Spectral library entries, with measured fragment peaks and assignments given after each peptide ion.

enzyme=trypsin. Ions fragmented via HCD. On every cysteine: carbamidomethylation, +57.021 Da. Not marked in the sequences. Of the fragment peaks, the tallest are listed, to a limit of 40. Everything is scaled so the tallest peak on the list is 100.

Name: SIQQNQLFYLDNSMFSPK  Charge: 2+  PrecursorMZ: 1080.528
- 173.129; 73 = a2
- 201.124; 37 = b2
- 240.099; 21
- 243.110; 26 = internal QN
- 244.166; 38 = y2
- 248.161; 19
- 249.160; 39
- 257.125; 24 = internal QQ
- 272.161; 24
- 277.155; 34
- 329.184; 27 = b3
- 331.198; 40 = y3
- 346.174; 47
- 354.141; 30
- 364.188; 43
- 371.170; 31 = internal QQN
- 478.267; 18 = y4
- 482.200; 19
- 638.322; 37
- 682.316; 19 = b6-NH3
- 801.380; 53
- 810.382; 38 = y7
- 914.453; 29
- 925.412; 45 = y8
- 1038.490; 55 = y9
- 1042.519; 22
- 1053.531; 22
- 1201.559; 83 = y10
- 1348.629; 100 = y11
- 1350.614; 26
- 1385.671; 24
- 1461.724; 40 = y12
- 1462.721; 45 = y12 isotope
- 1513.734; 33
- 1514.711; 36
- 1612.785; 22
- 1613.795; 28
- 1683.821; 23
- 1684.836; 38
- 1703.808; 28 = y14
ID confidence: secure

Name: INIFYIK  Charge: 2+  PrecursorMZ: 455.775
- 110.071; 21
- 117.066; 8
- 120.081; 56 = immonium F
- 129.102; 100 = y1-H2O
- 130.087; 12 = y1-NH3
- 136.076; 13 = immonium Y
- 141.103; 6
- 147.113; 24 = y1
- 157.098; 14
- 159.114; 6
- 173.129; 12
- 175.119; 7
- 183.113; 13
- 200.140; 21 = a2
- 201.124; 7
- 207.113; 31
- 211.108; 7 = b2-NH3
- 228.135; 32 = b2
- 233.165; 15
- 235.108; 11
- 260.197; 13 = y2
- 261.160; 13
- 284.173; 14
- 311.141; 6
- 316.165; 6
- 344.120; 6
- 375.203; 12 = internal NIF
- 401.291; 7
- 423.262; 14 = y3
- 424.225; 7 = internal IFY
- 538.349; 20
- 570.328; 18 = y4
- 647.317; 9
- 651.433; 16
- 683.415; 14 = y5
- 762.343; 23
- 780.434; 7 = y6-NH3
- 797.454; 17 = y6
- 875.430; 14
- 879.544; 7
ID confidence: secure